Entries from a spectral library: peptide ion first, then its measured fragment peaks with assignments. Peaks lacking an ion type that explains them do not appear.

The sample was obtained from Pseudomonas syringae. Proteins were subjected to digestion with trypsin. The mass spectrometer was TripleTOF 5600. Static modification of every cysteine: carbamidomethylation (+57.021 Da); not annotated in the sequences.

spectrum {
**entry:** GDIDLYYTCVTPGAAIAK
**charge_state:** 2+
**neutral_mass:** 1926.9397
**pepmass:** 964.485
Peak m/z,intensity,annotation
201.12,6,y2-NH3
218.15,10,y2
229.12,14,internal DI
277.16,8,internal LY
286.14,7,b3
342.20,6,internal IDL
401.16,34,b4
402.27,6,y4
481.28,7,internal PGAAIA
486.26,21,a5
496.24,6,b5-H2O
514.26,28,b5
627.38,100,y7
649.32,9,a6
659.31,7,b6-H2O
677.30,29,b6
728.43,48,y8
827.50,20,y9
840.38,12,b7
923.41,7,b8-H2O
941.43,7,b8
987.53,37,y10
1088.57,60,y11
1200.52,12,b10
1251.63,83,y12
1283.54,9,b11-H2O
1301.59,19,b11
1414.70,30,y13
}
Certainty: near certain, 99%